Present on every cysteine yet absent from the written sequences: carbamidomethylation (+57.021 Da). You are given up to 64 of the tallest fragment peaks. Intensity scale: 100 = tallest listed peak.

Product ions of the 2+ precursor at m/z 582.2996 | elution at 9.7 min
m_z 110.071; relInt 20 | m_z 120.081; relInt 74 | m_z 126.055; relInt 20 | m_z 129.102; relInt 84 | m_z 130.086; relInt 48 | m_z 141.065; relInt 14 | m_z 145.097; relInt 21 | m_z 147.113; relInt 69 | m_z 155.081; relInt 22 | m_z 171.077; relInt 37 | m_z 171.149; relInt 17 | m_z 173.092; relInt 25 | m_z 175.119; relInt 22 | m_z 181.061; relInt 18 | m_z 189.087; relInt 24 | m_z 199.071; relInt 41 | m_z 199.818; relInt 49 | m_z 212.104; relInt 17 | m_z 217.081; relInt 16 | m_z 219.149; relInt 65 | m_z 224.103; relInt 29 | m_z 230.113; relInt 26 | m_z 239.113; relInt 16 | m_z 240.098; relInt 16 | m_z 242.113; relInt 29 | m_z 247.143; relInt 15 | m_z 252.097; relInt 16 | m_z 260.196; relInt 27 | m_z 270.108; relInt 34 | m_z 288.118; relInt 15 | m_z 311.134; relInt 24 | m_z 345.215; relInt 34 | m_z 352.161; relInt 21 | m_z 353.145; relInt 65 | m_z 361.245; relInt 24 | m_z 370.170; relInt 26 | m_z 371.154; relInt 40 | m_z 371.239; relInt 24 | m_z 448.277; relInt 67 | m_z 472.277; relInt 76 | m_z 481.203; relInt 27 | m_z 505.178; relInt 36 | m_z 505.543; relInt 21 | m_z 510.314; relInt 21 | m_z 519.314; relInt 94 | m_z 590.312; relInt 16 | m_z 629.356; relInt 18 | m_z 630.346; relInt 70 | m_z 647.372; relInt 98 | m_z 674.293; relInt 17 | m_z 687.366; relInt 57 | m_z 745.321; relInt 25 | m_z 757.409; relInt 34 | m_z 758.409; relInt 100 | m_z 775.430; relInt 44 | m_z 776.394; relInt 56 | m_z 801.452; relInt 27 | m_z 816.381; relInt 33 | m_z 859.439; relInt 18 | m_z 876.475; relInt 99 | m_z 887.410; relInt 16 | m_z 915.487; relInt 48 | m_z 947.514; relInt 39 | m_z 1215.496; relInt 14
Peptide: ESATQQASTLK, 0.99
Chemical formula: C47H82N14O20; Theoretical neutral mass: 1162.5830 Da; Precursor mass error: +1.4 ppm; From protein: Uncharacterized protein LOC409465 (LOC409465, A0A7M7MNW1); Protein positions: 709-719; Precursor neutral mass: 1162.585 Da
Identified fragments:
129.102 → y(1)-H2O
130.086 → y(1)-NH3
145.097 → int. AT-CO
147.113 → y(1)
155.081 → int. AT-H2O
173.092 → int. AT
189.087 → a(2)
199.071 → b(2)-H2O
212.104 → int. TQ-H2O
217.081 → b(2)
230.113 → int. TQ
260.196 → y(2)
270.108 → b(3)-H2O
288.118 → b(3)
361.245 → y(3)
371.154 → b(4)-H2O
448.277 → y(4)
519.314 → y(5)
629.356 → y(6)-H2O
630.346 → y(6)-NH3
647.372 → y(6)
757.409 → y(7)-H2O
758.409 → y(7)-NH3
775.430 → y(7)
859.439 → y(8)-NH3
876.475 → y(8)
947.514 → y(9)

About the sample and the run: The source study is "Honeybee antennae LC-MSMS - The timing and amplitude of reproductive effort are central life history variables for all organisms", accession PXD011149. Source organism: Apis mellifera. Proteolytic enzyme: trypsin. Tandem mass spectra were obtained on Q Exactive.